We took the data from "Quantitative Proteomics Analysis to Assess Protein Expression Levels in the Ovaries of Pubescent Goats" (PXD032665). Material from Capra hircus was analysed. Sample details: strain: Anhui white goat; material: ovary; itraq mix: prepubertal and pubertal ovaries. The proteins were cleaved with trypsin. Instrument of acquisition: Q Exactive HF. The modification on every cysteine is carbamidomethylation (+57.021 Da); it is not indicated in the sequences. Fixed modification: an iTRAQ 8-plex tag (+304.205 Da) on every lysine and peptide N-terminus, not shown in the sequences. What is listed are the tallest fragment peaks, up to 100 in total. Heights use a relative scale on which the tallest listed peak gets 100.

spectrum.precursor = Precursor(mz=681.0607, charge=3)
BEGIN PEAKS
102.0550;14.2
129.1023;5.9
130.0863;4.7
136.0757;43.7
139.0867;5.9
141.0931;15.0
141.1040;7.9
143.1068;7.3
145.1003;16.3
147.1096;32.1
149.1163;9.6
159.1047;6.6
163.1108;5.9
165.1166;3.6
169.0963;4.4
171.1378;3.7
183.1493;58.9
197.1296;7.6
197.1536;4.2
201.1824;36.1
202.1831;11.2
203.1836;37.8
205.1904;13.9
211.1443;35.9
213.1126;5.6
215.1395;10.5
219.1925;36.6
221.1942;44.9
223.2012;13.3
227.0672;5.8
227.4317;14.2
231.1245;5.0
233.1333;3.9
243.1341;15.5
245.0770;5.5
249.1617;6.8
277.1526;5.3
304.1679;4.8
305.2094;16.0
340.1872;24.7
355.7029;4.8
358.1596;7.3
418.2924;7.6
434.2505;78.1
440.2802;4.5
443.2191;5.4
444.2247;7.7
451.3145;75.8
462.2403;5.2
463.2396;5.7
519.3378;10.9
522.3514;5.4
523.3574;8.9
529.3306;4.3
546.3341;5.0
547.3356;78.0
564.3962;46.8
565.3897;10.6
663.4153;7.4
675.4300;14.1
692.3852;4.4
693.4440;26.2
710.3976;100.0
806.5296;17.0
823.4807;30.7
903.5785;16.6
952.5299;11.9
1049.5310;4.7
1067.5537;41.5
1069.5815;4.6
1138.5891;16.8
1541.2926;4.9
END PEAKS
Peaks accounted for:
* 451.3145 = y1
* 564.3962 = y2
* 693.4440 = y3
* 806.5296 = y4
* 903.5785 = y5
* 434.2505 = b1
* 547.3356 = b2
* 710.3976 = b3
* 823.4807 = b4
* 952.5299 = b5
* 1067.5537 = b6
* 1138.5891 = b7
* 675.4300 = y3-18
* 529.3306 = b2-18
* 692.3852 = b3-18
* 1049.5310 = b6-18
* 519.3378 = a2
* 169.0963 = internal-AP
* 183.1493 = internal-PL-28
* 211.1443 = internal-PL
* 215.1395 = internal-LE-28
* 227.0672 = internal-ED-18
* 243.1341 = internal-LE
* 245.0770 = internal-ED
* 277.1526 = internal-LY
* 340.1872 = internal-PLE
* 358.1596 = internal-LED
* 102.0550 = immonium E
* 136.0757 = immonium Y
* 305.2094 = intact tag
Likeliest peptide: ELYLEDAPLELK, 99%
Modified residues: only the fixed ones; Calculated mass: 2040.1604 Da; Error: -0.1 ppm; Bonds covered: 11 of 11; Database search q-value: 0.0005